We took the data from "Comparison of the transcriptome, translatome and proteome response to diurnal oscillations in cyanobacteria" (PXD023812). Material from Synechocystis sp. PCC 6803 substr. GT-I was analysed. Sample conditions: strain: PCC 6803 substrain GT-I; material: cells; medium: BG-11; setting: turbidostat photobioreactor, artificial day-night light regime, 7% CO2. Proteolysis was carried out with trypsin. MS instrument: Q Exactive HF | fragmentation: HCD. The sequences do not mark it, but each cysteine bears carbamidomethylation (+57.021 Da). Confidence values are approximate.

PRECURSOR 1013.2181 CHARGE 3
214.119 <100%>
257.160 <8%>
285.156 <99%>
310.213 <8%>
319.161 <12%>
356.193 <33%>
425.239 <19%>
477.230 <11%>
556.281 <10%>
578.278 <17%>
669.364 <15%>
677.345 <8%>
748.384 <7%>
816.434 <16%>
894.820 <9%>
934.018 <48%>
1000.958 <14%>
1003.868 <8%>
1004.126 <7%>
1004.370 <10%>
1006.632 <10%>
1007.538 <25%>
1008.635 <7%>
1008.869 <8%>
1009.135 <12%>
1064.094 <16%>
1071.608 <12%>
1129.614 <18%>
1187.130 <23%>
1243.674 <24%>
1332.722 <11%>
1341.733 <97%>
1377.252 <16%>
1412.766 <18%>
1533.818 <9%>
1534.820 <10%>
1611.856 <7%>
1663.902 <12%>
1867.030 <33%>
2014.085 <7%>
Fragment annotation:
* 319.161 = y3
* 477.230 = y5
* 578.278 = y6
* 677.345 = y7
* 748.384 = y8
* 1071.608 = y11
* 1867.030 = y19
* 934.018 = y19²⁺
* 2014.085 = y20
* 1064.094 = y21²⁺
* 1129.614 = y22²⁺
* 1187.130 = y23²⁺
* 1243.674 = y24²⁺
* 1341.733 = y26²⁺
* 1377.252 = y27²⁺
* 1412.766 = y28²⁺
* 214.119 = b2
* 285.156 = b3
* 356.193 = b4
* 1332.722 = y26-H2O²⁺
* 257.160 = a3
* 310.213 = int(PVL)
* 425.239 = int(PVLD)
* 556.281 = int(PVLDM)
* 669.364 = int(PVLDML)
Suggested sequence: NVAAPVLDMLFPSGTPSRIPILAVTGTN[Deamidated]GK, probability 90%
Modifications: deamidation on N28
Elemental formula: C136H225N35O41S
Calculated monoisotopic mass: 3036.6318 Da
Precursor mass error: +0.2 ppm
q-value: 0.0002
From protein: Cyanophycin synthetase (cphA, P73833)
Measured neutral mass: 3036.632 Da